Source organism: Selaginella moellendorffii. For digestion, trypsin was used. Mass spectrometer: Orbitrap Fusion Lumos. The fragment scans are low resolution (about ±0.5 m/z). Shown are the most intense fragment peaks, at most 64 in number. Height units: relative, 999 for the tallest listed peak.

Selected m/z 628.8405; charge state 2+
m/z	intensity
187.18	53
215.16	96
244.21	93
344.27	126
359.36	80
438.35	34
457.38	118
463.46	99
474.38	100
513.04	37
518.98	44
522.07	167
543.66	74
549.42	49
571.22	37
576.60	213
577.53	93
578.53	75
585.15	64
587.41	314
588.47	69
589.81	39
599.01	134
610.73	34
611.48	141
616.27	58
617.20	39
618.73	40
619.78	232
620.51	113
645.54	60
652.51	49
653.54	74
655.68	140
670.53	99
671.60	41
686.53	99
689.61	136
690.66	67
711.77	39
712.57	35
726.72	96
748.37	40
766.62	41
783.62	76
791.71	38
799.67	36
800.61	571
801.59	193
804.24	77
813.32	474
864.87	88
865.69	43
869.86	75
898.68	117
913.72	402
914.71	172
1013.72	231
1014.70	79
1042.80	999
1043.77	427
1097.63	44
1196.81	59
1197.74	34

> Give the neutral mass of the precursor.
1255.666 Da, where the mass equals 2 times (m/z − 1.00728).

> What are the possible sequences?
TLEINVIDDPK
Certainty: 99%

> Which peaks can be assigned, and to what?
244.21: y2; 359.36: y3; 474.38: y4; 587.41: y5; 686.53: y6; 800.61: y7; 913.72: y8; 1042.80: y9; 522.07: y9 2+; 215.16: b2; 344.27: b3; 457.38: b4; 670.53: b6; 783.62: b7; 898.68: b8; 1013.72: b9; 652.51: b6-H2O; 653.54: b6-NH3; 766.62: b7-NH3; 588.47: y5 isotope; 671.60: b6 isotope; 801.59: y7 isotope; 914.71: y8 isotope; 1014.70: b9 isotope; 1043.77: y9 isotope